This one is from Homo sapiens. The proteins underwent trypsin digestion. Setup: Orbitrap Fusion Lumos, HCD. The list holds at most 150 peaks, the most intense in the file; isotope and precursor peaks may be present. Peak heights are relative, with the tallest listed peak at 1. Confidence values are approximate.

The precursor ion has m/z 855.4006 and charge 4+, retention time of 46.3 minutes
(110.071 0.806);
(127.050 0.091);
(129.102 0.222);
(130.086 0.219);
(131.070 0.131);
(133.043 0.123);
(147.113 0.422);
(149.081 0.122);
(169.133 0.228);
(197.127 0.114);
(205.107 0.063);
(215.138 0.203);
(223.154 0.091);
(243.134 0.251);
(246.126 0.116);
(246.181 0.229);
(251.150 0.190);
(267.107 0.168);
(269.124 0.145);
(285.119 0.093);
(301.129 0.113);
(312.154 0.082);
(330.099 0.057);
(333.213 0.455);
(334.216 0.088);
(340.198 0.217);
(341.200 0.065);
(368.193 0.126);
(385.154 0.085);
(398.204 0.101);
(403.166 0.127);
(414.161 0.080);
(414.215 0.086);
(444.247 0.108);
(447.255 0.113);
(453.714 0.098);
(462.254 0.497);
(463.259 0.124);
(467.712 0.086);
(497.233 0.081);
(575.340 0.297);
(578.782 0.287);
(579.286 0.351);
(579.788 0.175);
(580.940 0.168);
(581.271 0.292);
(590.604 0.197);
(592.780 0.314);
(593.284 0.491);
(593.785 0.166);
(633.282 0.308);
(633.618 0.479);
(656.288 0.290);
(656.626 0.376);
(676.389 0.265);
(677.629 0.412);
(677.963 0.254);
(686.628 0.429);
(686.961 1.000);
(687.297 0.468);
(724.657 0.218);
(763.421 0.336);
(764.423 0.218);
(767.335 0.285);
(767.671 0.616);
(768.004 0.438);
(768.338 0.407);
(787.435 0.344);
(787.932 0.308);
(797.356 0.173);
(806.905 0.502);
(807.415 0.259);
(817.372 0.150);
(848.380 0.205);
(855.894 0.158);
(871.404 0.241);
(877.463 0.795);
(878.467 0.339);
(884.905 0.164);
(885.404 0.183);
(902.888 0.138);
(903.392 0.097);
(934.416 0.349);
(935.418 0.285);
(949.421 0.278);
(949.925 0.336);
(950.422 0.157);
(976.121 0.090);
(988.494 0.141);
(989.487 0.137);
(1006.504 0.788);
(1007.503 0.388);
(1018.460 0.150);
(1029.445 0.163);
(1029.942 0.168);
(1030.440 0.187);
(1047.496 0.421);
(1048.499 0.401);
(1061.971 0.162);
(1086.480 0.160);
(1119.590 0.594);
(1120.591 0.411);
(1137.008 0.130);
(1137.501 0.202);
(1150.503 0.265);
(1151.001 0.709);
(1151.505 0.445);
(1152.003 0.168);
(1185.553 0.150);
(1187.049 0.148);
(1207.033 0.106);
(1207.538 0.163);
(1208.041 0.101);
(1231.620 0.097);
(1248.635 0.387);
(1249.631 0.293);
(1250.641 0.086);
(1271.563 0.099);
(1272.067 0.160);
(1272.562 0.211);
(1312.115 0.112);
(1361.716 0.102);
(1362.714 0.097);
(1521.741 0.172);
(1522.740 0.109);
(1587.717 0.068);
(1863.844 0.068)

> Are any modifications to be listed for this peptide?
Yes. To be listed: carbamidomethylation on C15 and carbamidomethylation on C18.

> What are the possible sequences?
GGGPVEHYHLHLSSC[Carbamidomethyl]HEC[Carbamidomethyl]LELENSTIESVK
How sure: 99%

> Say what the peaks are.
110.071 imm(H), 129.102 y1-H2O, 130.086 y1-NH3, 133.043 imm(C(cam)), 147.113 y1, 169.133 int(PV-CO), 197.127 int(PV), 215.138 int(TI), 223.154 int(HL-CO), 243.134 int(LE), 246.181 y2, 251.150 int(HL), 267.107 int(EH), 269.124 b4, 301.129 int(HY), 333.213 y3, 334.216 y3 M+1, 340.198 a5, 341.200 a5 M+1, 368.193 b5, 385.154 int(EC[Carbamidomethyl]L-H2O), 403.166 int(EC[Carbamidomethyl]L), 414.215 int(YHL), 444.247 y4-H2O, 462.254 y4, 463.259 y4 M+1, 467.712 b9++, 497.233 b6, 575.340 y5, 592.780 b11++, 633.282 b17+++, 633.618 b17+++ M+1, 676.389 y6, 686.628 b18+++, 686.961 b18+++ M+1, 687.297 b18+++ M+2, 763.421 y7, 764.423 y7 M+1, 767.335 b20+++, 767.671 b20+++ M+1, 768.004 b20+++ M+2, 768.338 b20+++ M+3, 797.356 b8, 877.463 y8, 878.467 y8 M+1, 884.905 b16++, 885.404 b16++ M+1, 934.416 b9, 935.418 b9 M+1, 949.421 b17++, 949.925 b17++ M+1, 950.422 b17++ M+2, 988.494 y9-H2O, 1006.504 y9, 1007.503 y9 M+1, 1029.445 b18++, 1029.942 b18++ M+1, 1030.440 b18++ M+2, 1047.496 b10, 1048.499 b10 M+1, 1119.590 y10, 1120.591 y10 M+1, 1150.503 b20++, 1151.001 b20++ M+1, 1151.505 b20++ M+2, 1152.003 b20++ M+3, 1207.033 b21++, 1207.538 b21++ M+1, 1208.041 b21++ M+2, 1248.635 y11, 1249.631 y11 M+1, 1250.641 y11 M+2, 1271.563 b22++, 1272.067 b22++ M+1, 1272.562 b22++ M+2, 1361.716 y12, 1362.714 y12 M+1, 1521.741 y13, 1522.740 y13 M+1

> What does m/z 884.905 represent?
The identity of the m/z 884.905 peak is b16++: the first 16 residues (GGGPVEHYHLHLSSCH), charge 2+.

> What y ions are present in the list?
y1, y2, y3, y4, y5, y6, y7, y8, y9, y10, y11, y12 and y13.